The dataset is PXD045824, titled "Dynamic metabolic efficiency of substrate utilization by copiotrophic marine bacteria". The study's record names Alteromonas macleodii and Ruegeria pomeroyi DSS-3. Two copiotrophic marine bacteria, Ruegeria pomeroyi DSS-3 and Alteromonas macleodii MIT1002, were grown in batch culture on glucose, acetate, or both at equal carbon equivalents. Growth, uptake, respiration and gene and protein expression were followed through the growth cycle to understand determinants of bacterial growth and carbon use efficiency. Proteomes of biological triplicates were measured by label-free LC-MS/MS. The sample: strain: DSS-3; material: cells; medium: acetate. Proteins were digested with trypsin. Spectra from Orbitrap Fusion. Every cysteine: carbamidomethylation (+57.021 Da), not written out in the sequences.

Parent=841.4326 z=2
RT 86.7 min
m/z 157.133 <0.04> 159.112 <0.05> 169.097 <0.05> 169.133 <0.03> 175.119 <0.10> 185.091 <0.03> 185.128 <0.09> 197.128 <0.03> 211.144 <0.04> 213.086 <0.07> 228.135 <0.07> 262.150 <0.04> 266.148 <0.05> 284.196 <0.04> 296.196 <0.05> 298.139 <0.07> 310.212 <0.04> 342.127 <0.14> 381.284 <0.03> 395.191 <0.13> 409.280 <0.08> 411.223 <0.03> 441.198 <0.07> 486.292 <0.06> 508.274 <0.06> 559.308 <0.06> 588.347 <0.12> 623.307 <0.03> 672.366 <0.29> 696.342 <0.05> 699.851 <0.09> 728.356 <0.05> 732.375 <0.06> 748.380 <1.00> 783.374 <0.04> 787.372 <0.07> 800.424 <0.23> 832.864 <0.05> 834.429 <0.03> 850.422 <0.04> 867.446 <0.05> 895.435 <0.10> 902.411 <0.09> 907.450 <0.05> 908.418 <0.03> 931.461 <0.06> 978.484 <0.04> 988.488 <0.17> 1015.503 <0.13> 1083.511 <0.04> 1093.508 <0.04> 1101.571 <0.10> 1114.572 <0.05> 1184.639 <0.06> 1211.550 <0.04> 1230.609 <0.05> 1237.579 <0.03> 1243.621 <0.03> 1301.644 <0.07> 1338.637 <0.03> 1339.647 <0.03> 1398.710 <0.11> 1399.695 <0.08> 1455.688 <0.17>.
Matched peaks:
175.119,y1 +R
588.347,y5
800.424,y7 +PD
931.461,y8 +M
988.488,y9 +G
1101.571,y10 +L
1230.609,y11 +E
1301.644,y12 +A
1398.710,y13 +P
699.851,y13++
748.380,y14++ +P
169.097,b2-H2O
266.148,b3-H2O
159.112,a2
157.133,int AL-CO
169.133,int VP-CO
185.091,int PD-CO
185.128,int AL
197.128,int VP
213.086,int PD
298.139,int PAE
395.191,int PPAE
411.223,int PAEL
508.274,int PPAEL
Putative peptide: SVPPAELGMPDQALTR, 99%
Chemical formula: C72H120N20O24S | Monoisotopic mass: 1680.8505 Da | Intensity explained: 53% | Bond coverage: 10 of 15 | Observed mass: 1680.851 Da | Stretches of unproven order: S1-V2, P10-D11, Q12-T15
Another precursor seems to contribute: FRGTAQAYPSTASPWNGGTIIQAK [z=3] - b7 732.375, b8 895.435, y11 1184.639, b13 1338.637